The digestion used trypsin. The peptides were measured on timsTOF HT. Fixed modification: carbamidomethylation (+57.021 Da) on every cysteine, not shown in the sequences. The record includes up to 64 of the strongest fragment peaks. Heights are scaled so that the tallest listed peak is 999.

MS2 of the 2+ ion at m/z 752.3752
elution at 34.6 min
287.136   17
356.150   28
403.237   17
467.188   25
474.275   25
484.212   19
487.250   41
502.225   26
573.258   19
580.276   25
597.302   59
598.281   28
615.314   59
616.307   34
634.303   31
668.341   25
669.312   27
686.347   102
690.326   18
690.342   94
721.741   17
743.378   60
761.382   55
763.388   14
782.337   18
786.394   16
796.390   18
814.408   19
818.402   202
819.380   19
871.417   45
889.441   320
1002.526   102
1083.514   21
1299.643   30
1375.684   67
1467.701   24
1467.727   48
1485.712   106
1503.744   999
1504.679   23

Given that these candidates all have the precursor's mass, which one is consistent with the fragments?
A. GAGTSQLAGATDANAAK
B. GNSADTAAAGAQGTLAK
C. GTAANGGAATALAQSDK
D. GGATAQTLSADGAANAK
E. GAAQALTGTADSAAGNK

Option A. Ion types: b and y; matched: 14 for A, 0 for B, 0 for C, 3 for D and 1 for E.

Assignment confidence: 99%
Fragment matches: 287.136 b4+, 403.237 y4+, 474.275 y5+, 484.212 b6-H2O+, 502.225 b6+, 597.302 b7-H2O+, 598.281 b7-NH3+, 615.314 b7+, 668.341 b8-H2O+, 669.312 b8-NH3+, 686.347 b8+, 690.342 y7+, 743.378 b9+, 761.382 y8+, 796.390 b10-H2O+, 814.408 b10+, 818.402 y9+, 871.417 y10-H2O+, 889.441 y10+, 1002.526 y11+, 1083.514 b13-H2O+, 1375.684 y15+, 1503.744 prec+